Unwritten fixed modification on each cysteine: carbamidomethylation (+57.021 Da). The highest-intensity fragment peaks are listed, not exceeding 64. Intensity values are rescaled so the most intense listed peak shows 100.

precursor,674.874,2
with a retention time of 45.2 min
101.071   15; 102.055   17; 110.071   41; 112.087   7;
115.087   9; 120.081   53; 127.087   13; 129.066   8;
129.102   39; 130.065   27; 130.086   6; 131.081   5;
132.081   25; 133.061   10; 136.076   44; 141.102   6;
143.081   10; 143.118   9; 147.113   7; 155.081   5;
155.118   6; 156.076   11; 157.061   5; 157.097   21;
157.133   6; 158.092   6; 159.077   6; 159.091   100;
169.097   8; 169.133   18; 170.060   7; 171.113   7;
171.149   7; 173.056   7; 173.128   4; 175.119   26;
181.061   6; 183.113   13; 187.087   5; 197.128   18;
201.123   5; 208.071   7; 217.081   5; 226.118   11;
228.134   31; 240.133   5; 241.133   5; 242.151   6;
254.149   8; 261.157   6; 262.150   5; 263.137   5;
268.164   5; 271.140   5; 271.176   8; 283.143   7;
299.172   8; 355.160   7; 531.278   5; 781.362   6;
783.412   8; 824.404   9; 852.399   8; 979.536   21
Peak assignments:
- 175.119: y1 +R
- 783.412: y6
- 979.536: y8 +PV
- 157.097: b2 +GV
- 228.134: b3 +A
- 299.172: b4 +A
- 158.092: y1-NH3
- 129.102: a2
- 271.176: a4
- 240.133: internal AAP
- 242.151: internal VAA
- 268.164: internal APV
- 112.087: R-NH3 immonium
- 120.081: F immonium
- 136.076: Y immonium
Best hit: GVAAAPVINFYAR
P(correct): 98%
Next best: none
Mods: none | Elemental formula: C63H97N17O16 | Share of listed intensity explained: 34% | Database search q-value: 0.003 | Precursor neutral mass: 1347.733 Da | Residues whose order the peaks leave open: G1-V2, P6-V7, I8-A12

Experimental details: Proteins were proteolysed with trypsin. Ions fragmented via HCD.